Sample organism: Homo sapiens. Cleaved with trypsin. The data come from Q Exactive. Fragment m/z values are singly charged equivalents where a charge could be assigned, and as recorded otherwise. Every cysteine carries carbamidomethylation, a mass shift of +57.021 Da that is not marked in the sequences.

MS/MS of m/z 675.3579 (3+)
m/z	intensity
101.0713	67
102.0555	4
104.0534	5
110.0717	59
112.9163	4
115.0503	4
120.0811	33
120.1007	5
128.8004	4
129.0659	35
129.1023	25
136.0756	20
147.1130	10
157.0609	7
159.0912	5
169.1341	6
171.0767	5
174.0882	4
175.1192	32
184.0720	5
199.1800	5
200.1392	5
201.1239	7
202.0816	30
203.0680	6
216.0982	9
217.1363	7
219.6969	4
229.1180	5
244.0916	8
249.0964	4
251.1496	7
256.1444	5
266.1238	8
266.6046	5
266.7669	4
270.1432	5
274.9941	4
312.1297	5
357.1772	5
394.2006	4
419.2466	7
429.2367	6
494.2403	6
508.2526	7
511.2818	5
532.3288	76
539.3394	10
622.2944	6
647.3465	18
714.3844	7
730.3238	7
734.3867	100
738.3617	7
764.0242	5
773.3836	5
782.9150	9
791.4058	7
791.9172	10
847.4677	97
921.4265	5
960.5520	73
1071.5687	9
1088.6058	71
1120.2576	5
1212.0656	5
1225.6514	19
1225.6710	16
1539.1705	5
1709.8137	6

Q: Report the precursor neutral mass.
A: By the relation M = (m/z − 1.00728) × 3, M is 2023.052 Da.

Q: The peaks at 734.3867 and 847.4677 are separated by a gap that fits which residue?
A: Delta = 113.0810; match: leucine or isoleucine (L/I) (residue mass 113.0841).

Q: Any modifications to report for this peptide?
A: No modification to report.

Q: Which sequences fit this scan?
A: GASNLNELHQLLSDIMIR
Certainty: very high, 99%

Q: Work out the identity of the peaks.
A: y6 = 734.3867, y7 = 847.4677, y4 = 532.3288, y8 = 960.5520, y9 = 1088.6058, a2 = 101.0713, imm(H) = 110.0717, b2 = 129.0659, y1 = 175.1192, SN internal = 202.0816, y5 = 647.3465, y10 = 1225.6710, b3 = 216.0982, y13-NH3++ = 782.9150, NE internal = 244.0916, HQ internal = 266.1238, LH internal = 251.1496, ELHQ internal = 508.2526, y3 = 419.2466, LS internal = 201.1239, b14-NH3++ = 738.3617, LLSD internal = 429.2367, SD internal = 203.0680, LNE internal = 357.1772, imm(M) = 104.0534, SN-H2O internal = 184.0720, DI internal = 229.1180, b4-H2O = 312.1297, SN-CO internal = 174.0882, imm(E) = 102.0555